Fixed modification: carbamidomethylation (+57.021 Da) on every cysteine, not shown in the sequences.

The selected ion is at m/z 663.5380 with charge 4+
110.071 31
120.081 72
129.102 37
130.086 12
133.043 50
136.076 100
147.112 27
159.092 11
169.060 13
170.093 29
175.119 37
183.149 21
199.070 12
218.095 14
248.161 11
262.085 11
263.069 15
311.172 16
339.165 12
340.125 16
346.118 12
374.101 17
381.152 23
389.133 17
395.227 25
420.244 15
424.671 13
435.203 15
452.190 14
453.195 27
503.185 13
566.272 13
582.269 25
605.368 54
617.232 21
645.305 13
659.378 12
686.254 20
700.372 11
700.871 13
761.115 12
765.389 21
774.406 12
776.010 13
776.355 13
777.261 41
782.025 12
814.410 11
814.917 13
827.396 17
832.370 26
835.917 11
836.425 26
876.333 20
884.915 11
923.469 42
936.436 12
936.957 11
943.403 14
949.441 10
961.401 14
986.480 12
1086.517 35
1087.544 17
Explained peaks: 147.112 (y1 +K), 248.161 (y2 +T), 395.227 (y3 +F), 605.368 (y5 +PI), 765.389 (y6 +C), 836.425 (y7 +A), 923.469 (y8 +S), 1086.517 (y9 +Y), 340.125 (b3 +SDH), 503.185 (b4 +Y), 617.232 (b5 +N), 777.261 (b6 +C), 389.133 (b6^2+), 876.333 (b7 +V), 129.102 (y1-18), 130.086 (y1-17), 346.118 (int. GQC), 110.071 (imm H), 120.081 (imm F), 133.043 (imm C(cam)), 136.076 (imm Y)
Sequence: SDHYNCVSSGGQCLYSACPIFTK - secure, 99%
Error: -0.8 ppm
Backbone bonds with an ion: 13 of 22
Source protein: Beta-defensin 1 (DEFB1, P60022)
Protein positions: 32-54
Organism: Homo sapiens
Neutral mass: 2650.123 Da

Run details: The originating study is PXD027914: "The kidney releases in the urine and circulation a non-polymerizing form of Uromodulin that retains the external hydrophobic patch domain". Sample: Homo sapiens. Sample details: material: urine; method: Orbitrap Exploris 480, FAIMS 3 compensation voltages, 180 min gradient. Proteins were cut into peptides with trypsin. Fragmentation | HCD.